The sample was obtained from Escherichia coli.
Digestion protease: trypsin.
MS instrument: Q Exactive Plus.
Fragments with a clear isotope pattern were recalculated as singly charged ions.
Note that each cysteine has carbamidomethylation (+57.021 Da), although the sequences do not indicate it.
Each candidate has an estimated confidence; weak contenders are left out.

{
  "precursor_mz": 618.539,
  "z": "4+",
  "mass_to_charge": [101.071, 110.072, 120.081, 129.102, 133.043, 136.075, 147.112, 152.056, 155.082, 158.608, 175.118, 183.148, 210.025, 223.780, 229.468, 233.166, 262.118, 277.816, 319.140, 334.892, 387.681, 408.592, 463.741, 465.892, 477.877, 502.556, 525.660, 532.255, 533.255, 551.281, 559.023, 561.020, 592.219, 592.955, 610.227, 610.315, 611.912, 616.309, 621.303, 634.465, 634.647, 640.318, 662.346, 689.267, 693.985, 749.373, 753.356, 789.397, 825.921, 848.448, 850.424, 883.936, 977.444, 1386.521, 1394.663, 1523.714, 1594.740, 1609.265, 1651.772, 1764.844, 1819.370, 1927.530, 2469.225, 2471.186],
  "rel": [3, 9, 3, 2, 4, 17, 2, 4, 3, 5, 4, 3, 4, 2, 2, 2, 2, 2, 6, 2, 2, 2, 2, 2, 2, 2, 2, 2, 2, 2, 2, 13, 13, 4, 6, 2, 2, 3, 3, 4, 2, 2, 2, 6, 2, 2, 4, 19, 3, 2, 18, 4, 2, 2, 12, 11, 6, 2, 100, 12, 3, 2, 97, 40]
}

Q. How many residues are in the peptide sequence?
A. The peptide is 21 residues long.

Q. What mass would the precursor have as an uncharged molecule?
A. Using (m/z − 1.00728) × 4, the mass is 2470.127 Da.

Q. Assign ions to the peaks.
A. 101.071 -> a1+; 110.072 -> imm H; 133.043 -> imm C(cam); 136.075 -> imm Y; 155.082 -> internal GP; 175.118 -> y1+; 532.255 -> y13+++; 592.219 -> b5-H2O+; 610.227 -> b5+; 616.309 -> y10++; 621.303 -> y16+++; 640.318 -> y17+++; 662.346 -> y5+; 689.267 -> b6-H2O+; 749.373 -> y6+; 753.356 -> y12-H2O++; 850.424 -> y7+; 1394.663 -> y11+; 1523.714 -> y12+; 1594.740 -> y13+; 1651.772 -> y14+; 1764.844 -> y15+

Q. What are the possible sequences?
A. QTYCGPIGAEYMHITSTEEKR
Match probability: 0.99
Not ruled out: none close

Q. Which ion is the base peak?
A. The annotation at m/z 1651.772 is y14+, which stands for the last 14 residues (GAEYMHITSTEEKR), charge 1+.

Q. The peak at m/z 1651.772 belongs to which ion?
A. m/z 1651.772 represents y14+, namely the last 14 residues (GAEYMHITSTEEKR), charge 1+.

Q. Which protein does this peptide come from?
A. 2-oxoglutarate dehydrogenase E1 component (sucA, P0AFG5), residues 162 to 182.

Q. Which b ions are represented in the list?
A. b5.